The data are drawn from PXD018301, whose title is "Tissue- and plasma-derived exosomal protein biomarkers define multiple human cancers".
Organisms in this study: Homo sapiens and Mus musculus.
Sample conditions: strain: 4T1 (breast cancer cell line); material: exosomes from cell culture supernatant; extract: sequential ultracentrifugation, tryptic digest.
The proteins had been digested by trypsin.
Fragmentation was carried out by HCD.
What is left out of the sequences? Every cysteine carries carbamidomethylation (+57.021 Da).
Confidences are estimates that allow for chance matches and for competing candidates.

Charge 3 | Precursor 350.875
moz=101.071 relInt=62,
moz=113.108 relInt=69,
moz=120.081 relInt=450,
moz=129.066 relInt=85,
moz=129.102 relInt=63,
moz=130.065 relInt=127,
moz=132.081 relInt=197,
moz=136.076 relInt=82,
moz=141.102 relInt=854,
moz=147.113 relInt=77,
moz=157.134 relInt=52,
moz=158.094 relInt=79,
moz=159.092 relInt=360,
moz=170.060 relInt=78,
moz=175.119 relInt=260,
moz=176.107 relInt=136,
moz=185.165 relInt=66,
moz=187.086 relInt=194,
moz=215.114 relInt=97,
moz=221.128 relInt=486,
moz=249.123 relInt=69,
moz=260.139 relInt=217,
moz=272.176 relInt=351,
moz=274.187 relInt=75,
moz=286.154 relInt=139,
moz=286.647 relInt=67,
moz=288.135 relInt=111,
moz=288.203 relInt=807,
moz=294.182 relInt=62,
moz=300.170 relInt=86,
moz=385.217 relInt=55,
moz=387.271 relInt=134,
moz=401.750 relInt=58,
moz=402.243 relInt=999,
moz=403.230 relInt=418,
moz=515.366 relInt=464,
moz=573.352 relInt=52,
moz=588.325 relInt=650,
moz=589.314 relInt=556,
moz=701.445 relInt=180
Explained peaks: 147.113 y1 +K, 515.366 y4 +LVR, 701.445 y5 +W, 401.750 y6++ +T, 249.123 b2 +TF, 129.102 y1-H2O, 221.128 a2, 120.081 F immonium, 159.092 W immonium
Proposed sequence: TFTWLVRK
ID confidence: high, 98%
Mods: none
Formula: C51H79N13O11
Calculated monoisotopic mass: 1049.6022 Da
Share of listed intensity explained: 23%
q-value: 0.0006
Organism: Mus musculus
Residues whose order the peaks leave open: T1-F2, L5-R7